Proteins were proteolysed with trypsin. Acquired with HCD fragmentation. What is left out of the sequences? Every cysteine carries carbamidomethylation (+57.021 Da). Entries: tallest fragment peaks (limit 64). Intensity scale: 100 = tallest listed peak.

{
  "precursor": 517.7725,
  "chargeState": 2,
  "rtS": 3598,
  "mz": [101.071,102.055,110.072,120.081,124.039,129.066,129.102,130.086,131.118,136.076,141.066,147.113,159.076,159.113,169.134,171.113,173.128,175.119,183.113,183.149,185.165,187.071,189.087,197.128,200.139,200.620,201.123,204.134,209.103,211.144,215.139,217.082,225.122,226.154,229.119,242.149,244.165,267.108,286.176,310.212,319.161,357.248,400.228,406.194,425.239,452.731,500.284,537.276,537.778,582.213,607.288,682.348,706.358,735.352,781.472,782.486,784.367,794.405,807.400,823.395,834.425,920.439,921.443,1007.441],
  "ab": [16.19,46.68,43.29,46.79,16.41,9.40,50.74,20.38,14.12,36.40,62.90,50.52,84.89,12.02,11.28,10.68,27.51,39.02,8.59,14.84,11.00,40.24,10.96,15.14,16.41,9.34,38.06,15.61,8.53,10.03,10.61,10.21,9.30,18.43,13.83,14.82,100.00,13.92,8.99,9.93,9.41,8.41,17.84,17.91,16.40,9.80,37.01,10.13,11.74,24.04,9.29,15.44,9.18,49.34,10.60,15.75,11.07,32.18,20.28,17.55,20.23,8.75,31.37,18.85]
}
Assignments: y(1)-H2O+ 129.102, y(1)+ 147.113, y(7)+ 735.352, imm. E 102.055, b(2)+ 201.123, a(2)+ 173.128, y(1)-NH3+ 130.086, y(8)+ 834.425, y(4)+ 406.194, y(2)+ 204.134, y(3)+ 319.161, b(2)-H2O+ 183.113
Top hit: LSVSEISDGK
Confidence: high, 99%
Also possible: none
Calculated mass: 1033.5292 Da
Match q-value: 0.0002
Precursor neutral mass: 1033.530 Da